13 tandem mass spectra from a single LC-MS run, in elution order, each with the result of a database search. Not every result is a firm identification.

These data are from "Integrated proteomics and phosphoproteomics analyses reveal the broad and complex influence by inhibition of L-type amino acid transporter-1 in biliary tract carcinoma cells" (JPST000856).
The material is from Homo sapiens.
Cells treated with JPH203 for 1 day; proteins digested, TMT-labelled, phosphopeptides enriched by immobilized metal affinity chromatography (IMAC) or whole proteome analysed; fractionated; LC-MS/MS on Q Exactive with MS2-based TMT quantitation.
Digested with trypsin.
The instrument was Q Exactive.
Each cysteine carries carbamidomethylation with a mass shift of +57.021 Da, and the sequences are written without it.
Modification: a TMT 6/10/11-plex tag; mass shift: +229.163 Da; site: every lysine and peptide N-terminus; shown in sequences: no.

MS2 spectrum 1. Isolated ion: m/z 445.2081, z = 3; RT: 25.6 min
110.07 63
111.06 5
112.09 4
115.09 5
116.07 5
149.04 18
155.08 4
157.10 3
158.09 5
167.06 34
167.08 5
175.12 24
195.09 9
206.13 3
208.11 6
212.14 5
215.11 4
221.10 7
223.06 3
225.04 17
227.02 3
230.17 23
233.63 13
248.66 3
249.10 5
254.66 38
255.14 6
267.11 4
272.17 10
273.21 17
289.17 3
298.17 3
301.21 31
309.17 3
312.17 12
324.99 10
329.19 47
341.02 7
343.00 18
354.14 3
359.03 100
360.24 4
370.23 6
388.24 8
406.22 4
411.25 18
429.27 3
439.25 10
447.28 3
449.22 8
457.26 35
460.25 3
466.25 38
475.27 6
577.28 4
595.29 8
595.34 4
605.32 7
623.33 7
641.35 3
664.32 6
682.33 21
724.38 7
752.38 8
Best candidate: ASS(ph)PSEHGPR, probability 0.90; or ASSPS(ph)EHGPR, probability 0.05
What each peak is for the first candidate: 175.12 y1 | 272.17 y2 | 329.19 y3 | 466.25 y4 | 233.63 y4++ | 595.29 y5 | 682.33 y6 | 301.21 b1 | 388.24 b2 | 158.09 y1-NH3 | 255.14 y2-NH3 | 312.17 y3-NH3 | 449.22 y4-NH3 | 577.28 y5-H2O | 664.32 y6-H2O | 370.23 b2-H2O | 457.26 b3-H3PO4 | 641.35 b5-H3PO4 | 273.21 a1 | 360.24 a2 | 155.08 int(GP) | 195.09 int(HG) | 249.10 int(EH-H2O) | 267.11 int(EH) | 354.14 int(SEH) | 110.07 Imm-H | 112.09 Imm-R-NH3 | 230.17 intact tag

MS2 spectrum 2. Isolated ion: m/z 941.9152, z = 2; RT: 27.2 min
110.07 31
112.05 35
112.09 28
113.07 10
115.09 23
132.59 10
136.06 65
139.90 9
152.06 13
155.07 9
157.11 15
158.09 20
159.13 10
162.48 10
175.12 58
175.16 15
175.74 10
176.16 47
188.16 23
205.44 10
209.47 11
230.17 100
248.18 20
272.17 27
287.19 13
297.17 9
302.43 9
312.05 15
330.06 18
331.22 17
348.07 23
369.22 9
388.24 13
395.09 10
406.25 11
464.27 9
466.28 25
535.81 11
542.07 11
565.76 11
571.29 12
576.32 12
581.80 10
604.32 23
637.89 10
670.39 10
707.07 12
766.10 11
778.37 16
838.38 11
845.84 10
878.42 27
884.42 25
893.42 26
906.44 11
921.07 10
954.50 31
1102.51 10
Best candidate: TGSESSQTGTSTTSS(ph)R, probability 0.20; or TGSESSQT(ph)GTSTTSSR, probability 0.20; or TGSESSQTGTS(ph)TTSSR, probability 0.15; or TGSESSQTGT(ph)STTSSR, probability 0.10
What each peak is for the first candidate: 175.12 y1 | 331.22 b1 | 388.24 b2 | 604.32 b4 | 778.37 b6 | 906.44 b7 | 157.11 y1-H2O | 158.09 y1-NH3 | 576.32 a4 | 112.09 Imm-R-NH3 | 230.17 intact tag

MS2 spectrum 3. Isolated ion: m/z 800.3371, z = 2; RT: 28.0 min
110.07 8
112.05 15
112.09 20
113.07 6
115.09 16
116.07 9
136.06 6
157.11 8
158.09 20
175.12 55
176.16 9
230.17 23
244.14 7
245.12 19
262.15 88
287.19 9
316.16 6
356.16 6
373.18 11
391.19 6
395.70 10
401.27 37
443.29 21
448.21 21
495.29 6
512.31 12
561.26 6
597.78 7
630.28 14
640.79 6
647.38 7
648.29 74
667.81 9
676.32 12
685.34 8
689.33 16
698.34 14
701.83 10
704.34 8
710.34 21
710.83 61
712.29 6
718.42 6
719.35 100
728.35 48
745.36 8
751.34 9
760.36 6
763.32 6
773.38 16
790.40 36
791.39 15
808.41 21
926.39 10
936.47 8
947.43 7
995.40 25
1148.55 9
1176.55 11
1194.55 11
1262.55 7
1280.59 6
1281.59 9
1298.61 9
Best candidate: GRS(ph)YDSSM(ox)ESR, probability 0.70; or GRSYDS(ph)SM(ox)ESR, probability 0.15; or GRSYDSS(ph)M(ox)ESR, probability 0.10
What each peak is for the first candidate: 175.12 y1 | 262.15 y2 | 391.19 y3 | 712.29 y6 | 287.19 b1 | 443.29 b2 | 157.11 y1-H2O | 158.09 y1-NH3 | 244.14 y2-H2O | 245.12 y2-NH3 | 373.18 y3-H2O | 561.26 y5-CH4SO | 648.29 y6-CH4SO | 763.32 y7-CH4SO | 926.39 y8-CH4SO | 512.31 b3-H3PO4 | 790.40 b5-H3PO4 | 395.70 b5-H3PO4++ | 751.34 p-H3PO4++ | 112.09 Imm-R-NH3 | 230.17 intact tag

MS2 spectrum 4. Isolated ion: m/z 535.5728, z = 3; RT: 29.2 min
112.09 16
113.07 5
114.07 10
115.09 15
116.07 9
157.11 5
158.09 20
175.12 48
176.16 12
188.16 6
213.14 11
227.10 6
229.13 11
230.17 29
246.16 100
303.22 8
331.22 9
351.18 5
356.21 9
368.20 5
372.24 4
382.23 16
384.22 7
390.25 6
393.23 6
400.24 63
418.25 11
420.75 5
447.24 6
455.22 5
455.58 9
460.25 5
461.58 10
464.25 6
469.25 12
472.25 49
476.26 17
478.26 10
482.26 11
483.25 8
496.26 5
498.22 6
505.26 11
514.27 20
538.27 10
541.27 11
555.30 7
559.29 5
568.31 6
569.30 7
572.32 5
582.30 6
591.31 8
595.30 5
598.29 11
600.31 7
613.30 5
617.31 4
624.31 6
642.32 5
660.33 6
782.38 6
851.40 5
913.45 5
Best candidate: TS(ph)PGGRTS(ph)PEAR, probability 0.80; or TS(ph)PGGRT(ph)SPEAR, probability 0.15
What each peak is for the first candidate: 175.12 y1 | 246.16 y2 | 472.25 y4 | 331.22 b1 | 498.22 b2 | 157.11 y1-H2O | 158.09 y1-NH3 | 229.13 y2-NH3 | 455.22 y4-NH3 | 541.27 y5-H3PO4 | 642.32 y6-H3PO4 | 505.26 y10-H3PO4++ | 400.24 b2-H3PO4 | 384.22 b6-H3PO4++ | 303.22 a1 | 227.10 int(PE) | 368.20 int(PGGR) | 469.25 int(PGGRT) | 112.09 Imm-R-NH3 | 230.17 intact tag

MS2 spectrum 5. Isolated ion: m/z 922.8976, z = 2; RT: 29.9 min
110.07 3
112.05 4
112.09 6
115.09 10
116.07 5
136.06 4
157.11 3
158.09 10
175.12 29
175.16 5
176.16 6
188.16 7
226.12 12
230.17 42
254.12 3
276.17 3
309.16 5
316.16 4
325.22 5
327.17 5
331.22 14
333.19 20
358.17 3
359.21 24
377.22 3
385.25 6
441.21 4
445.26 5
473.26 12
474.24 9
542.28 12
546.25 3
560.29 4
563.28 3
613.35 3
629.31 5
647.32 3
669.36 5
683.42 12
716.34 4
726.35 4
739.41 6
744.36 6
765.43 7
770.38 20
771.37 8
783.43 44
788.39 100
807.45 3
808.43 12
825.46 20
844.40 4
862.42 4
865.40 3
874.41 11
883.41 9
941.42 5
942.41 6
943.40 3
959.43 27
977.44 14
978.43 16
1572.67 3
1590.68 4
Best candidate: ENSSS(ph)QDPQTEGTR, probability 0.90; or ENSS(ph)SQDPQTEGTR, probability 0.05
What each peak is for the first candidate: 175.12 y1 | 276.17 y2 | 333.19 y3 | 563.28 y5 | 788.39 y7 | 359.21 b1 | 473.26 b2 | 560.29 b3 | 647.32 b4 | 157.11 y1-H2O | 158.09 y1-NH3 | 316.16 y3-NH3 | 546.25 y5-NH3 | 770.38 y7-H2O | 542.28 b3-H2O | 629.31 b4-H2O | 716.34 b5-H3PO4 | 844.40 b6-H3PO4 | 959.43 b7-H3PO4 | 331.22 a1 | 445.26 a2 | 226.12 int(PQ) | 309.16 int(PQT-H2O) | 327.17 int(PQT) | 112.09 Imm-R-NH3 | 230.17 intact tag

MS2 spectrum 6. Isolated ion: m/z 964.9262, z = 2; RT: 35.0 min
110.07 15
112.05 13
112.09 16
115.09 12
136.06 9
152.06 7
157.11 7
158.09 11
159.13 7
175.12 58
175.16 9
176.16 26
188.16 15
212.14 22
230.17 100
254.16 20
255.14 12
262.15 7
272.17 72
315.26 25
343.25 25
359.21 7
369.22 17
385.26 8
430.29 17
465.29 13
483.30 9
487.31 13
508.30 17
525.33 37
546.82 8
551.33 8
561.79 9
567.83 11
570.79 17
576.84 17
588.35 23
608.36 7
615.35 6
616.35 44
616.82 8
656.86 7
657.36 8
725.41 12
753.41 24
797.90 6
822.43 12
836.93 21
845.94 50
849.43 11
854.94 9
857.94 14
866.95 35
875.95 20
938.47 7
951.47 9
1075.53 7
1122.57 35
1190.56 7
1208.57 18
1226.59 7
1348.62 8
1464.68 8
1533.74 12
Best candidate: LSGEHSESS(ph)T(ph)PRPR, probability 0.40; or LSGEHSES(ph)ST(ph)PRPR, probability 0.35; or LSGEHS(ph)ESST(ph)PRPR, probability 0.20
What each peak is for the first candidate: 175.12 y1 | 272.17 y2 | 525.33 y4 | 343.25 b1 | 430.29 b2 | 487.31 b3 | 616.35 b4 | 753.41 b5 | 157.11 y1-H2O | 158.09 y1-NH3 | 254.16 y2-H2O | 255.14 y2-NH3 | 508.30 y4-NH3 | 608.36 y5-H3PO4 | 822.43 b6-H2O | 951.47 b7-H2O | 315.26 a1 | 588.35 a4 | 725.41 a5 | 110.07 Imm-H | 112.09 Imm-R-NH3 | 230.17 intact tag

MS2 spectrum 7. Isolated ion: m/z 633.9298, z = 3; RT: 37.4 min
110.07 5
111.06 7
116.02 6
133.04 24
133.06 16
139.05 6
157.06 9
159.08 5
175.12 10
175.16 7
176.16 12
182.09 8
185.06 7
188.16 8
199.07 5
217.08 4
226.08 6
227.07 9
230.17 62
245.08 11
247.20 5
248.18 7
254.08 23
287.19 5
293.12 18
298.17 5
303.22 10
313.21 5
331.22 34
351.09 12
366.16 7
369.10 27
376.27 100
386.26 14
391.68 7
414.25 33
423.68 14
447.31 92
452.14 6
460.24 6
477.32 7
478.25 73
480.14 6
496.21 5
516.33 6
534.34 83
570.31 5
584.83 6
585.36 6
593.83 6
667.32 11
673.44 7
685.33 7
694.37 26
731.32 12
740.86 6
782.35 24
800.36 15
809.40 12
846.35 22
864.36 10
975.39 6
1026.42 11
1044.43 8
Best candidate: TM(ox)SS(ph)DDEDCSAK, probability 0.55; or TM(ox)S(ph)SDDEDCSAK, probability 0.45
What each peak is for the first candidate: 376.27 y1 | 447.31 y2 | 534.34 y3 | 694.37 y4 | 809.40 y5 | 331.22 b1 | 478.25 b2 | 516.33 y3-H2O | 414.25 b2-CH4SO | 460.24 b2-H2O | 864.36 b6-H3PO4 | 303.22 a1 | 159.08 int(SA) | 217.08 int(DE-CO) | 227.07 int(DE-H2O) | 245.08 int(DE) | 133.04 Imm-C(cam) | 230.17 intact tag

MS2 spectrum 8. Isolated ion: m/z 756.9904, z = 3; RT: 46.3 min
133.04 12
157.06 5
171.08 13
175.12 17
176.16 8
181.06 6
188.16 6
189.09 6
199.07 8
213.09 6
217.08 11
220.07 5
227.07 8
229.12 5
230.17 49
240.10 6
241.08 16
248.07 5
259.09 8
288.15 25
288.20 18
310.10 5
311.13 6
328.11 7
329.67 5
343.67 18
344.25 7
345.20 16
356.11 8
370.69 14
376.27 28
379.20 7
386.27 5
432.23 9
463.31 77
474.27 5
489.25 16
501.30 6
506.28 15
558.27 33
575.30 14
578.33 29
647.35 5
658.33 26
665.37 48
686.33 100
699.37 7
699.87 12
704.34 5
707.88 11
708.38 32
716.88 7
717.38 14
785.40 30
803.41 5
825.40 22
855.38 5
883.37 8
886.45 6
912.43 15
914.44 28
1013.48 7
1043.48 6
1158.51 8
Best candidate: DSGS(ph)QVEEDTSCSDSK, probability 0.99
What each peak is: 376.27 y1 | 463.31 y2 | 578.33 y3 | 665.37 y4 | 825.40 y5 | 912.43 y6 | 1013.48 y7 | 345.20 b1 | 432.23 b2 | 489.25 b3 | 883.37 b6 | 647.35 y4-H2O | 558.27 b4-H3PO4 | 686.33 b5-H3PO4 | 785.40 b6-H3PO4 | 914.44 b7-H3PO4 | 1043.48 b8-H3PO4 | 1158.51 b9-H3PO4 | 855.38 a6 | 171.08 int(TS-H2O) | 189.09 int(TS) | 199.07 int(DT-H2O) | 217.08 int(DT) | 220.07 int(SC-CO) | 229.12 int(VE) | 241.08 int(EE-H2O) | 248.07 int(SC) | 259.09 int(EE) | 133.04 Imm-C(cam) | 230.17 intact tag

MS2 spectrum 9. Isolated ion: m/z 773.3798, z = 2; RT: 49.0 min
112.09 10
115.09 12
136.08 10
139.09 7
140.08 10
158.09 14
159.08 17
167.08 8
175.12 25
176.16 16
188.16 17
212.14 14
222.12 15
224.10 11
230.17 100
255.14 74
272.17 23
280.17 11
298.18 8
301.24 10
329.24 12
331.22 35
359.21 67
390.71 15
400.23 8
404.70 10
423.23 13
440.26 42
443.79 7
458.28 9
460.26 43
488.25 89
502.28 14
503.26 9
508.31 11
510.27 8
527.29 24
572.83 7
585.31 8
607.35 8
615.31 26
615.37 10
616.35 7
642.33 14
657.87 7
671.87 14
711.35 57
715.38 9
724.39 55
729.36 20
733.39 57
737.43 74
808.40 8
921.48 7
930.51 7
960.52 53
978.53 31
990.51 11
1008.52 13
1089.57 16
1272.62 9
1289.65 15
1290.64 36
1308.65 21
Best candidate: EEPGS(ph)PLSPAPR, probability 0.99
What each peak is: 175.12 y1 | 272.17 y2 | 440.26 y4 | 527.29 y5 | 737.43 y7 | 359.21 b1 | 488.25 b2 | 585.31 b3 | 642.33 b4 | 158.09 y1-NH3 | 255.14 y2-NH3 | 423.23 y4-NH3 | 510.27 y5-NH3 | 960.52 y10-H3PO4 | 1089.57 y11-H3PO4 | 711.35 b5-H3PO4 | 808.40 b6-H3PO4 | 921.48 b7-H3PO4 | 1008.52 b8-H3PO4 | 331.22 a1 | 460.26 a2 | 724.39 p-H3PO4++ | 280.17 int(PLS-H2O) | 298.18 int(PLS) | 112.09 Imm-R-NH3 | 230.17 intact tag

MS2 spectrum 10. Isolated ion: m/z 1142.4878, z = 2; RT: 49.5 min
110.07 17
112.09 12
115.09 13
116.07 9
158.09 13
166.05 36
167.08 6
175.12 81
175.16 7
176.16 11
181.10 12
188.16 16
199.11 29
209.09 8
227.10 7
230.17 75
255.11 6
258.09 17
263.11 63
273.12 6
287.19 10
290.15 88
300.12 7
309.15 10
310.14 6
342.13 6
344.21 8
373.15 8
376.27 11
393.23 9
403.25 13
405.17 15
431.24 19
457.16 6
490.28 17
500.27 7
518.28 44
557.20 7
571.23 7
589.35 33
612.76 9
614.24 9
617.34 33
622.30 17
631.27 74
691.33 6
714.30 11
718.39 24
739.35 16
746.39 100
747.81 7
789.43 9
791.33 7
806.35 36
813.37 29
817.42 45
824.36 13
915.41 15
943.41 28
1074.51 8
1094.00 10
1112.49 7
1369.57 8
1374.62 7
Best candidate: GGSSVEAPCPSDVT(ph)PEDDR, probability 0.99
What each peak is: 175.12 y1 | 290.15 y2 | 405.17 y3 | 631.27 y5 | 557.20 y9++ | 287.19 b1 | 344.21 b2 | 431.24 b3 | 518.28 b4 | 617.34 b5 | 746.39 b6 | 817.42 b7 | 1074.51 b9 | 158.09 y1-NH3 | 273.12 y2-NH3 | 614.24 y5-NH3 | 714.30 y6-H3PO4 | 813.37 y7-H3PO4 | 1112.49 y10-H3PO4 | 1369.57 y12-H3PO4 | 500.27 b4-H2O | 403.25 a3 | 490.28 a4 | 589.35 a5 | 718.39 a6 | 789.43 a7 | 199.11 int(PE-CO) | 209.09 int(PE-H2O) | 227.10 int(PE) | 258.09 int(PC) | 300.12 int(PSD) | 342.13 int(PED) | 457.16 int(PEDD) | 112.09 Imm-R-NH3 | 230.17 intact tag

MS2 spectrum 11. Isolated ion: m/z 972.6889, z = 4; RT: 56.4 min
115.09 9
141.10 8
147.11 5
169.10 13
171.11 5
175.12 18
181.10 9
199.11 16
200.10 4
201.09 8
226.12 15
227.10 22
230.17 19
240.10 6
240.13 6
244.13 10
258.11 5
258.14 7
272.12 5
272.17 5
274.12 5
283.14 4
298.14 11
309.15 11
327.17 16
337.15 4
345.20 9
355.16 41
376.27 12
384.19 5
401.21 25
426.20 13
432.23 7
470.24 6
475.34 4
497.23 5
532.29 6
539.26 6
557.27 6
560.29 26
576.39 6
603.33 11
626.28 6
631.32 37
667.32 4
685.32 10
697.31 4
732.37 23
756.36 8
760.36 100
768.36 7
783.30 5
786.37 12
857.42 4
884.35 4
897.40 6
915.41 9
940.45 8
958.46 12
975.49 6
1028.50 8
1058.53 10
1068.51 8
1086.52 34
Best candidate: DSQAEPTQPEQAAEAPAEGGPQTNQLETGASS(ph)PER, probability 0.85
What each peak is: 175.12 y1 | 401.21 y3 | 783.30 y7 | 884.35 y8 | 345.20 b1 | 432.23 b2 | 560.29 b3 | 631.32 b4 | 760.36 b5 | 857.42 b6 | 958.46 b7 | 1086.52 b8 | 384.19 y3-NH3 | 470.24 y4-H3PO4 | 557.27 y5-H3PO4 | 685.32 y7-H3PO4 | 786.37 y8-H3PO4 | 915.41 y9-H3PO4 | 1028.50 y10-H3PO4 | 940.45 b7-H2O | 1068.51 b8-H2O | 532.29 a3 | 603.33 a4 | 732.37 a5 | 1058.53 a8 | 141.10 int(AP-CO) | 169.10 int(AP) | 171.11 int(PT-CO) | 181.10 int(PT-H2O) | 199.11 int(PT) | 200.10 int(QA) | 201.09 int(AE) | 226.12 int(QP) | 227.10 int(EP) | 240.10 int(EQ-H2O) | 240.13 int(APA) | 258.11 int(EQ) | 272.12 int(AAE) | 283.14 int(GPQ) | 298.14 int(AEP) | 309.15 int(PTQ-H2O) | 327.17 int(PTQ) | 337.15 int(QPE-H2O) | 355.16 int(QPE) | 426.20 int(QAEP) | 497.23 int(PEQAA) | 626.28 int(PEQAAE) | 230.17 intact tag

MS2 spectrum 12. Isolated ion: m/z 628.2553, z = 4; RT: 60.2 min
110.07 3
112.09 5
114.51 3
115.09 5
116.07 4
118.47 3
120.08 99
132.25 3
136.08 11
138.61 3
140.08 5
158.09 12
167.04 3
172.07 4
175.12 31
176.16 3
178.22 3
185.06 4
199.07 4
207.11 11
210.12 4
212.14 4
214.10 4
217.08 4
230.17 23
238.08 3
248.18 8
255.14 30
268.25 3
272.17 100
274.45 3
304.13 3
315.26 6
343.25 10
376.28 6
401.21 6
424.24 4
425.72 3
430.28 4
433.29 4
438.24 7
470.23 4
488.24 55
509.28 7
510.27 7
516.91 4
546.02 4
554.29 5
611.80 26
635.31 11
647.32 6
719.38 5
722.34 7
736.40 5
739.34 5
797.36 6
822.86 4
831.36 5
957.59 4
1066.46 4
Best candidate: LSSSDRYS(ph)DAS(ph)DDSFSEPR, probability 0.90
What each peak is: 175.12 y1 | 272.17 y2 | 401.21 y3 | 488.24 y4 | 635.31 y5 | 722.34 y6 | 343.25 b1 | 430.28 b2 | 719.38 b5 | 438.24 b6++ | 158.09 y1-NH3 | 255.14 y2-NH3 | 470.23 y4-H2O | 554.29 b8-H3PO4++ | 611.80 b9-H3PO4++ | 647.32 b10-H3PO4++ | 315.26 a1 | 199.07 int(SE-H2O) | 217.08 int(SE) | 112.09 Imm-R-NH3 | 120.08 Imm-F | 136.08 Imm-Y | 230.17 intact tag

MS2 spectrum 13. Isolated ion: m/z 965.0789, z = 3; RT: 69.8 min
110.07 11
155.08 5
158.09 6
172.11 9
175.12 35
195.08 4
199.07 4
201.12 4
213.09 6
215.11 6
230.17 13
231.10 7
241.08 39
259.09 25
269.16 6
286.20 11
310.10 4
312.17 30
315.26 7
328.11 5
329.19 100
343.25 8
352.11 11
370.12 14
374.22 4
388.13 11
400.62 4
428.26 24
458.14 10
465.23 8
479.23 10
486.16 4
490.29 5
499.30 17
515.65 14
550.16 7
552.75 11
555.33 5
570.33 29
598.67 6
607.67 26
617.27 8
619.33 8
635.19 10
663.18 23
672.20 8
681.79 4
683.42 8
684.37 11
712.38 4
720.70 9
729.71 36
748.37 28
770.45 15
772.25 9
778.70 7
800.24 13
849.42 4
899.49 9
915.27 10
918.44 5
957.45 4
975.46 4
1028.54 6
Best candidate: IM(ox)EETS(ph)GM(ox)EEEEEEESIAAVPGR, probability 0.90; or IM(ox)EET(ph)SGM(ox)EEEEEEESIAAVPGR, probability 0.05
What each peak is for the first candidate: 175.12 y1 | 329.19 y3 | 428.26 y4 | 499.30 y5 | 570.33 y6 | 683.42 y7 | 770.45 y8 | 899.49 y9 | 1028.54 y10 | 343.25 b1 | 490.29 b2 | 619.33 b3 | 748.37 b4 | 849.42 b5 | 158.09 y1-NH3 | 215.11 y2-NH3 | 312.17 y3-NH3 | 555.33 b3-CH4SO | 684.37 b4-CH4SO | 918.44 b6-H3PO4 | 975.46 b7-H3PO4 | 315.26 a1 | 155.08 int(PG) | 201.12 int(SI) | 213.09 int(ET-H2O) | 231.10 int(ET) | 241.08 int(EE-H2O) | 259.09 int(EE) | 370.12 int(EEE-H2O) | 388.13 int(EEE) | 230.17 intact tag